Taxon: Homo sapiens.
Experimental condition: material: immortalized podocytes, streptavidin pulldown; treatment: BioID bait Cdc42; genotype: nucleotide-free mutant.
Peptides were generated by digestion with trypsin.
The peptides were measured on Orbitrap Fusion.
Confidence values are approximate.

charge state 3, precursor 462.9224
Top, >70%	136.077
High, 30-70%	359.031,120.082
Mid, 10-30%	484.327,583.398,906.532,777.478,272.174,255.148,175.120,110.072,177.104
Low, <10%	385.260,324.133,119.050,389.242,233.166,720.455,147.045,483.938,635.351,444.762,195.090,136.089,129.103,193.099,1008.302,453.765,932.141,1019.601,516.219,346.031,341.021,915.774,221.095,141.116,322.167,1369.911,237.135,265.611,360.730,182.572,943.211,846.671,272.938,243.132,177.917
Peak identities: y1 +R 175.120 | y2 +P 272.174 | y3 +I 385.260 | y4 +V 484.327 | y5 +V 583.398 | y6 +H 720.455 | y6²⁺ 360.730 | y7 +G 777.478 | y7²⁺ 389.242 | y8 +E 906.532 | y8²⁺ 453.765 | y9 +I 1019.601 | b2 +YG 221.095 | y2-NH3 255.148 | y8-H2O²⁺ 444.762 | a2 193.099 | internal GH 195.090 | internal HV 237.135 | internal EGH 324.133 | H immonium 110.072 | F immonium 120.082 | Y immonium 136.077
Peptide call: YGFIEGHVVIPR (confidence 0.99)
Modified residues: none
Calculated mass: 1385.7456 Da
Bond coverage: 10 of 11